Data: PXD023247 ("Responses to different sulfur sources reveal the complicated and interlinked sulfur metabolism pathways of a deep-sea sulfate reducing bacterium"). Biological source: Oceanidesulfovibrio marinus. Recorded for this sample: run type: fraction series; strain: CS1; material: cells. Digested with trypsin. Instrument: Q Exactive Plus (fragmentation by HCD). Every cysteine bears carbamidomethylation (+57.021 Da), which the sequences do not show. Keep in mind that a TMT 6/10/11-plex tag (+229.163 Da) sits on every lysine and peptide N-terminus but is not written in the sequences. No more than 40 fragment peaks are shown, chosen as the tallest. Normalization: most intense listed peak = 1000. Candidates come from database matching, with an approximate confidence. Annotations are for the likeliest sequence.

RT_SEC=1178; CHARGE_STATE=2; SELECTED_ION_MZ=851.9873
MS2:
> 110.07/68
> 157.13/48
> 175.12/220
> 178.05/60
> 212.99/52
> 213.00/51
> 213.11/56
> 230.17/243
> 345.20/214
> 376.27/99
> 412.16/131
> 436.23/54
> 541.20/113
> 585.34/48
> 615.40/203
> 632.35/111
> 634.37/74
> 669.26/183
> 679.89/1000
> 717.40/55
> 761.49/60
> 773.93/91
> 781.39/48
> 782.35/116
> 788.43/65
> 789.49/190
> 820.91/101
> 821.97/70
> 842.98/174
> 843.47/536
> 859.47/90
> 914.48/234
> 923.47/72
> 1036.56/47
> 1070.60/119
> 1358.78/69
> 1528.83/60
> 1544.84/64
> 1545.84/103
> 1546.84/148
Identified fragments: 175.12: y1, 230.17: tag ion, 345.20: b1, 436.23: y3, 632.35: y5, 679.89: y10^2, 761.49: a3, 789.49: b3, 842.98: precursor-H2O^2, 843.47: precursor-NH3^2, 914.48: y8, 1358.78: y10
Suggested sequence: DSKPGQPVFNR
Match probability: 0.99
Not ruled out: none in contention
Modified residues: only the fixed ones
Calculated monoisotopic mass: 1701.9568 Da
Precursor error: +1.9 ppm
Intensity explained: 56%
Protein match: Glutamine--tRNA ligase (glnS, A0ABX6NML9)
Location: 537-547